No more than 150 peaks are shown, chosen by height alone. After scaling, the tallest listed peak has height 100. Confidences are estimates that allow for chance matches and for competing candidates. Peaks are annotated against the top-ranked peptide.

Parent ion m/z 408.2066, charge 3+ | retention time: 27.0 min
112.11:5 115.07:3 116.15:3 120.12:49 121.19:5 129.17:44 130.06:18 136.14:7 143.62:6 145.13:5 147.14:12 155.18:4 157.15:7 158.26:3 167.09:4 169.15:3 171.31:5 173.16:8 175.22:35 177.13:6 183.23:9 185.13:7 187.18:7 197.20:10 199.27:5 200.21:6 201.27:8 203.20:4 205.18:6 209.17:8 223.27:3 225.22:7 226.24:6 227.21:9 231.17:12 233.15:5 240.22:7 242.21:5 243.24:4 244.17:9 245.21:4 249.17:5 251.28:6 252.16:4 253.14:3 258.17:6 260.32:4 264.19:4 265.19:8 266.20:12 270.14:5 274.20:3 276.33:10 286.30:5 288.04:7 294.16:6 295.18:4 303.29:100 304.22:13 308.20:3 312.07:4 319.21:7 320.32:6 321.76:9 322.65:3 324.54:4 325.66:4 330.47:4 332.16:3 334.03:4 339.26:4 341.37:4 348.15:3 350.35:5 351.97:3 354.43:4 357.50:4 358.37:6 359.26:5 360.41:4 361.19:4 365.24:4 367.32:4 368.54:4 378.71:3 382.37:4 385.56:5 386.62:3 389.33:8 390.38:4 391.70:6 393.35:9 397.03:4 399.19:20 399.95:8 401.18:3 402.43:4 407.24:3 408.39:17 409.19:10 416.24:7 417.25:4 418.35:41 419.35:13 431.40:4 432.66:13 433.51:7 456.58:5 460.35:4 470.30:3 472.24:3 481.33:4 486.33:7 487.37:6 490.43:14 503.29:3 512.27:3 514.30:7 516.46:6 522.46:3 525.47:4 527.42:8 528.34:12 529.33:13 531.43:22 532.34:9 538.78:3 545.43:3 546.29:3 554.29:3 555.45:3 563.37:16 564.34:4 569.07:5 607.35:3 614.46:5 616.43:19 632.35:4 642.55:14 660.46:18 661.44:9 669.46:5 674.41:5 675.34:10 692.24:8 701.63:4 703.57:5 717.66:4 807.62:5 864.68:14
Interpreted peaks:
175.22 y1
303.29 y2
418.35 y3
531.43 y4
660.46 y5
807.62 y6
864.68 y7
490.43 y8++
244.17 b2
416.24 b4
563.37 b5
692.24 b6
227.21 b2-NH3
120.12 imm(F)
419.35 y3 M+1
532.34 y4 M+1
564.34 b5 M+1
661.44 y5 M+1
Hits:
1) KDDGFELDKR	99%
PTMs: none
Elemental formula: C52H83N15O19
Intensity explained: 32%
Bond coverage: 8 of 9
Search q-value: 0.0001
Protein's organism: Deinococcus radiodurans

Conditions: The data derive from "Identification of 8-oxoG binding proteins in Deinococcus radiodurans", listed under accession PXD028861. Origin (species): Deinococcus radiodurans R1 = ATCC 13939 = DSM 20539. The sample: strain: R1 (ATCC 13939); material: whole-cell lysate; genotype: wild type; treatment: 8-oxoG-modified RNA bait; medium: TGY; time: harvested at OD600 0.8; extract: RNA affinity pull-down eluate. The protease here was trypsin. The fragments were produced by HCD. Fragments were measured at unit resolution, so match them within 0.5 m/z.